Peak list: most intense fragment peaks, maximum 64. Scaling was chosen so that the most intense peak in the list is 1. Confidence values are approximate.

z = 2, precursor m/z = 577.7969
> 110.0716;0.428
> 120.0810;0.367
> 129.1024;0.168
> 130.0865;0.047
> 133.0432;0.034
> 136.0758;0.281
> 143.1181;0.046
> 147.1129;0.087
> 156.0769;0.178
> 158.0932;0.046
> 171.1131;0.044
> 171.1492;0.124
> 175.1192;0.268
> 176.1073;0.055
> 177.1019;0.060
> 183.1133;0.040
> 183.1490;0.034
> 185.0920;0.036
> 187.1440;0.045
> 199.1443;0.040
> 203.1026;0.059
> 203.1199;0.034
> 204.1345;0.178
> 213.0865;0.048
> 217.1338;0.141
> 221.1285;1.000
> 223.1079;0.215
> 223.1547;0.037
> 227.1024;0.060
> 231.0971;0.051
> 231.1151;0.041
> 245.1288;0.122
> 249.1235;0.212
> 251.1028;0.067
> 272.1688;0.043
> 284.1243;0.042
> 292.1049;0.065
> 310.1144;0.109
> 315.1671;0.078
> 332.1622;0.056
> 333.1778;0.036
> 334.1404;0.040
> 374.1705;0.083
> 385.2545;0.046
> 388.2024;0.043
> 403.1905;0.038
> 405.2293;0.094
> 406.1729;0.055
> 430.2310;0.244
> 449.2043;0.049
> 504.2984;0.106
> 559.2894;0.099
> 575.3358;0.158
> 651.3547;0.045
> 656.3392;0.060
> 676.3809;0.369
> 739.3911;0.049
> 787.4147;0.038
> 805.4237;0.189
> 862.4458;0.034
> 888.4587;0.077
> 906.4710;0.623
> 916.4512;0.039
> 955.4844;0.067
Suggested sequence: TFTETAVMVR, firm
Precursor error: -0.8 ppm | Explained intensity: 51% | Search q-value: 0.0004 | Neutral mass: 1153.579 Da | Stretches of unproven order: T1-F2, M8-V9
Identified fragments: 221.1285 (a2) | 906.4710 (y8) | 676.3809 (y6) | 120.0810 (immonium F) | 175.1192 (y1) | 249.1235 (b2) | 805.4237 (y7) | 575.3358 (y5) | 504.2984 (y4) | 405.2293 (y3) | 888.4587 (y8-H2O) | 203.1026 (TE-CO internal) | 332.1622 (b3-H2O) | 231.0971 (TE internal) | 213.0865 (TE-H2O internal) | 158.0932 (y1-NH3) | 143.1181 (AV-CO internal) | 171.1131 (AV internal) | 388.2024 (y3-NH3) | 231.1151 (b2-H2O) | 787.4147 (y7-H2O)

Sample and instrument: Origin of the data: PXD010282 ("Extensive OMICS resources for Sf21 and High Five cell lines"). The study's record names Spodoptera frugiperda and Trichoplusia ni. Sample details: strain: Sf21; material: cells; extract: tryptic peptides, high pH reversed-phase prefractionated; method: MaxQuant Andromeda peak list, HCD FTMS. The digest was prepared with trypsin. Fragment m/z values are singly charged equivalents where a charge could be assigned, and as recorded otherwise.